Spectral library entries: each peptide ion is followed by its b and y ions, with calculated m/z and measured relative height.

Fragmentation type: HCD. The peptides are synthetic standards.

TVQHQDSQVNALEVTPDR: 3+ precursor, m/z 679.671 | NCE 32
175.119, 27 <y1>
201.123, 15 <b2>
387.199, 27 <y3>
462.712, 17 <b8 2+>
466.241, 2 <b4>
488.246, 39 <y4>
512.246, 12 <b9 2+>
569.268, 19 <b10 2+>
587.315, 68 <y5>
594.299, 6 <b5>
604.786, 45 <b11 2+>
661.328, 7 <b12 2+>
709.326, 8 <b6>
716.357, 100 <y6>
796.358, 12 <b7>
829.441, 52 <y7>
900.479, 24 <y8>
924.417, 43 <b8>
1014.521, 33 <y9>
1023.485, 18 <b9>
1137.528, 6 <b10>
1208.565, 10 <b11>

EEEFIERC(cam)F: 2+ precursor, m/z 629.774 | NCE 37
166.086, 13 <y1>
259.092, 26 <b2>
326.117, 17 <y2>
388.135, 11 <b3>
482.218, 42 <y3>
611.261, 100 <y4>
724.345, 100 <y5>
871.413, 63 <y6>
933.431, 3 <b7>
1000.456, 45 <y7>
1129.498, 3 <y8>

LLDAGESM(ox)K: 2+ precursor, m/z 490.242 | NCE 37
147.113, 60 <y1>
227.175, 44 <b2>
294.148, 28 <y2>
342.202, 22 <b3>
381.180, 46 <y3>
510.223, 8 <y4>
567.244, 30 <y5>
638.281, 44 <y6>
753.308, 100 <y7>
866.392, 30 <y8>

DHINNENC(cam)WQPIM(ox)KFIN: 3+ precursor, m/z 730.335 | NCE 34
133.061, 100 <y1>
246.145, 13 <y2>
253.093, 56 <b2>
261.158, 8 <y4 2+>
362.156, 4 <b6 2+>
366.177, 34 <b3>
419.178, 12 <b7 2+>
439.744, 20 <y7 2+>
480.220, 16 <b4>
499.193, 21 <b8 2+>
521.308, 12 <y4>
594.263, 15 <b5>
668.344, 13 <y5>
723.306, 28 <b6>
781.428, 2 <y6>
837.349, 22 <b7>
878.480, 36 <y7>
997.379, 29 <b8>
1183.458, 6 <b9>
1311.517, 5 <b10>

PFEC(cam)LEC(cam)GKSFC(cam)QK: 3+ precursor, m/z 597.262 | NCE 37
147.113, 34 <y1>
245.128, 68 <b2>
275.171, 25 <y2>
374.171, 49 <b3>
435.202, 56 <y3>
507.728, 25 <y8 2+>
534.202, 58 <b4>
572.250, 11 <y9 2+>
582.270, 43 <y4>
604.757, 3 <b10 2+>
628.792, 15 <y10 2+>
647.286, 15 <b5>
669.302, 100 <y5>
708.807, 25 <y11 2+>
758.307, 3 <b12 2+>
773.328, 17 <y12 2+>
776.328, 11 <b6>
797.397, 20 <y6>
846.863, 18 <y13 2+>
854.419, 62 <y7>
936.359, 3 <b7>
1014.450, 65 <y8>
1143.492, 57 <y9>
1256.576, 25 <y10>
1416.607, 10 <y11>

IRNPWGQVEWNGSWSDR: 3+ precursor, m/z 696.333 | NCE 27
175.119, 14 <y1>
270.192, 8 <b2>
334.187, 10 <b5 2+>
362.698, 5 <b6 2+>
377.178, 23 <y3>
384.235, 14 <b3>
411.180, 3 <y7 2+>
426.727, 39 <b7 2+>
476.262, 34 <b8 2+>
504.220, 20 <y8 2+>
540.783, 27 <b9 2+>
563.257, 33 <y4>
618.276, 2 <y10 2+>
633.823, 23 <b10 2+>
650.289, 22 <y5>
667.367, 34 <b5>
690.844, 13 <b11 2+>
707.311, 100 <y6>
719.355, 9 <b12 2+>
724.389, 21 <b6>
821.354, 87 <y7>
852.448, 83 <b7>
909.403, 4 <y15 2+>
951.516, 40 <b8>
987.454, 5 <y16 2+>
1007.433, 92 <y8>
1080.558, 75 <b9>
1136.476, 50 <y9>
1235.544, 14 <y10>
1266.638, 3 <b10>